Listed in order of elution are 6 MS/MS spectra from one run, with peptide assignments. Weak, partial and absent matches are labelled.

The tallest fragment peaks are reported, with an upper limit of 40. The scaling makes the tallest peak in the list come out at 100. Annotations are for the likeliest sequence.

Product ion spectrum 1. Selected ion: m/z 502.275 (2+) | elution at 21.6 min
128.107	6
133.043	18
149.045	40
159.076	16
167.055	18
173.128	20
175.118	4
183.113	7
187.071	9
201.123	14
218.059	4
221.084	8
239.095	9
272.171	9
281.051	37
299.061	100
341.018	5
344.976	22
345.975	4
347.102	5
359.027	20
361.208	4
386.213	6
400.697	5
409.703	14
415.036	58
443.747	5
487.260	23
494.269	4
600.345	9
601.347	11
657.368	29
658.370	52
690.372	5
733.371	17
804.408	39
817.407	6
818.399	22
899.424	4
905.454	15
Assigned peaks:
| m/z | ion |
|---|---|
| 804.408 | y8 |
| 733.371 | y7 |
| 361.208 | y3 |
Likeliest peptide: VVAGTDVVDK with an M+1 precursor
ID confidence: moderate

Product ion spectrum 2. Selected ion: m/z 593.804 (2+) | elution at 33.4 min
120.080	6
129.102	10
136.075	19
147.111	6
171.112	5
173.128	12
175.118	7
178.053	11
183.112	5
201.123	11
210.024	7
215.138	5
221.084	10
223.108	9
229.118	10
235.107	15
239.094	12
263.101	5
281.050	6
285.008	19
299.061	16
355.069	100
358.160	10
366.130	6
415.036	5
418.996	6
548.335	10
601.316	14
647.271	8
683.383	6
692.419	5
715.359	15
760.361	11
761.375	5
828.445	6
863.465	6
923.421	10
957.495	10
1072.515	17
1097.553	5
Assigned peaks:
| m/z | ion |
|---|---|
| 1072.515 | y9 |
| 715.359 | y6 |
| 601.316 | y5 |
| 201.123 | a2 |
| 229.118 | b2 |
| 957.495 | y8 |
| 129.102 | y1-H2O |
| 358.160 | b3 |
| 828.445 | y7 |
| 147.111 | y1 |
Likeliest peptide: IDEINPDELK with an M+1 precursor
ID confidence: very high

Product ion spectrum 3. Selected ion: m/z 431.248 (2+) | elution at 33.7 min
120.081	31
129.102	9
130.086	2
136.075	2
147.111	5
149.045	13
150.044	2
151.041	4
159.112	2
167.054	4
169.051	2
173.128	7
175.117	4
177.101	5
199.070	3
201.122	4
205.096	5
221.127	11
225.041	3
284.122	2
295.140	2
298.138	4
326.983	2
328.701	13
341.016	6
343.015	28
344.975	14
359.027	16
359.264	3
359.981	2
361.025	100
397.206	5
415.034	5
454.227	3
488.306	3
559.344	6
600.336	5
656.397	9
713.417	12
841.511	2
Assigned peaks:
| m/z | ion |
|---|---|
| 120.081 | imm F |
| 328.701 | y6 2+ |
| 713.417 | y7 |
| 129.102 | y1-H2O |
| 656.397 | y6 |
| 559.344 | y5 |
| 177.101 | a2 |
| 205.096 | b2 |
| 147.111 | y1 |
| 397.206 | internal PAEV |
| 298.138 | internal PAE |
| 488.306 | y4 |
| 359.264 | y3 |
| 130.086 | y1-NH3 |
Likeliest peptide: FGPAEVLK with an M+1 precursor
ID confidence: very high

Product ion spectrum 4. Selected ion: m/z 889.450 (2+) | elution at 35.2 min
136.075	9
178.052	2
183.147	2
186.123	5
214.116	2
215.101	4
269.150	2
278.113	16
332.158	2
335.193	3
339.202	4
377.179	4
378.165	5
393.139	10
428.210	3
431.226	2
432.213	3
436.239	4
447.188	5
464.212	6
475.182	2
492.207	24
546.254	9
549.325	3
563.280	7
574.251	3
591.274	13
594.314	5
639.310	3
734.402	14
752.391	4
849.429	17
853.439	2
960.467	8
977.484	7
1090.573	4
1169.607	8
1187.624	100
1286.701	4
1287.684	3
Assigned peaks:
| m/z | ion |
|---|---|
| 1187.624 | y11 |
| 492.207 | b4 |
| 849.429 | y8 |
| 278.113 | internal YN |
| 734.402 | y7 |
| 591.274 | b5 |
| 393.139 | internal DYN |
| 136.075 | imm Y |
| 960.467 | y9-NH3 |
| 1169.607 | y11-H2O |
| 563.280 | a5 |
| 977.484 | y9 |
| 464.212 | a4 |
| 378.165 | b3 |
| 594.314 | y11 2+ |
| 186.123 | internal NV-CO |
| 1286.701 | y12 |
| 436.239 | y4 |
| 215.101 | b2 |
| 1090.573 | y10 |
| 377.179 | internal YNV |
| 339.202 | internal PIQ |
| 574.251 | b5-NH3 |
| 549.325 | y5 |
| 639.310 | internal PIQN[Deamidated]GQ |
| 335.193 | y3 |
| 475.182 | b4-NH3 |
| 214.116 | internal NV |
Likeliest peptide: VDYNVPIQN[Deamidated]GQITSTK
ID confidence: very high

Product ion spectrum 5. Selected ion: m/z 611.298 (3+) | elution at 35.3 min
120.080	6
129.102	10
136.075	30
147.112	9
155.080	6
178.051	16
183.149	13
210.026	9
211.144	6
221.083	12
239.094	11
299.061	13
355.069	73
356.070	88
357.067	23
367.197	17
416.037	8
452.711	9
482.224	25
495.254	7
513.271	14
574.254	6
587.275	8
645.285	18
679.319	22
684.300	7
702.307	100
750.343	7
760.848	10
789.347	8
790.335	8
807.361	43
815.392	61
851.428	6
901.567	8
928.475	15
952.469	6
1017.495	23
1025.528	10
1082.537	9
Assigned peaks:
| m/z | ion |
|---|---|
| 702.307 | y6 |
| 815.392 | y7 |
| 807.361 | b7 |
| 136.075 | imm Y |
| 482.224 | y4 |
| 1017.495 | b9 |
| 645.285 | y5 |
| 367.197 | y3 |
| 928.475 | y8 |
| 513.271 | y9 2+ |
| 183.149 | internal PL-CO |
| 1025.528 | y9 |
| 129.102 | y1-H2O |
| 452.711 | b8 2+ |
| 147.112 | y1 |
| 587.275 | b5 |
| 789.347 | b7-H2O |
| 790.335 | b7-NH3 |
| 750.343 | b6 |
| 155.080 | internal GP |
| 211.144 | internal PL |
Likeliest peptide: NKQDTYGPLLGYN[Deamidated]GYK
ID confidence: very high

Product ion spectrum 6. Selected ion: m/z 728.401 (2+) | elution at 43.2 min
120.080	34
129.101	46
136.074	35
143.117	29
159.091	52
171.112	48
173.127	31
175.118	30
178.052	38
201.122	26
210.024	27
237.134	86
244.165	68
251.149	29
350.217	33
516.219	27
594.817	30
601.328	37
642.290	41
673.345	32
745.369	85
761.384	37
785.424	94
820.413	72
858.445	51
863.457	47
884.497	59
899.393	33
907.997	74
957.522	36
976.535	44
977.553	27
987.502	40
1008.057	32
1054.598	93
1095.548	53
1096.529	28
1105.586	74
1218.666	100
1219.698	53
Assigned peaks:
| m/z | ion |
|---|---|
| 1218.666 | y10 |
| 237.134 | b2 |
| 1105.586 | y9 |
| 863.457 | y7 |
| 976.535 | y8 |
| 601.328 | y5 |
| 136.074 | imm Y |
| 350.217 | b3 |
| 175.118 | y1 |
Likeliest peptide: VHLELYVPELSR with an M+1 precursor
ID confidence: very high

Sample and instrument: Proteins were cut into peptides with trypsin. Peptides were fragmented with HCD and the spectra were recorded on LTQ Orbitrap Elite.